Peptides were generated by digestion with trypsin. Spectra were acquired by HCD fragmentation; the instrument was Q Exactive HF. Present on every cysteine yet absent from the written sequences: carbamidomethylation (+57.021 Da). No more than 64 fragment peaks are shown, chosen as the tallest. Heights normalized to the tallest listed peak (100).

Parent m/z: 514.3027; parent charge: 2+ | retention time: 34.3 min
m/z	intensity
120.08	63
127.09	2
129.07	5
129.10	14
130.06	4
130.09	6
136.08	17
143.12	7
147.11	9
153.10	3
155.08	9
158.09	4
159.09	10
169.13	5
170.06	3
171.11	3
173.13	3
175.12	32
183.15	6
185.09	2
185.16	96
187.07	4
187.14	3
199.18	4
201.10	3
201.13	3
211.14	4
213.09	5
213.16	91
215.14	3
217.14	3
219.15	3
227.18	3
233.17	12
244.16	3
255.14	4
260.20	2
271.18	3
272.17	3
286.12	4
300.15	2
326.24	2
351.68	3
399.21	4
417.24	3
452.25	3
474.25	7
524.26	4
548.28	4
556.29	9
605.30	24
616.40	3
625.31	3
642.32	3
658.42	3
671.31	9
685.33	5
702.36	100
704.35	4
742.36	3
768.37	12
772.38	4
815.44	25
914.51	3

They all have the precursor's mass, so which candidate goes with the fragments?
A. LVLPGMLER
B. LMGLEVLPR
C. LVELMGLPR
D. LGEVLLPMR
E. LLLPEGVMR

It is A, LVLPGMLER. b and y ions that find a matching peak: 10 for A, 3 for B, 5 for C, 3 for D and 3 for E.

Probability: 99%
Fragment ions: y1 +R (175.12), y3 +LE (417.24), y4 +M (548.28), y5 +G (605.30), y6 +P (702.36), y6^2 (351.68), y7 +L (815.44), y8 +V (914.51), b2 +LV (213.16), b3 +L (326.24), y1-NH3 (158.09), y6-NH3 (685.33), a2 (185.16), internal-PG-CO (127.09), internal-PG (155.08), internal-LP-CO (183.15), internal-LP (211.14), internal-PGM (286.12), internal-LPGM (399.21)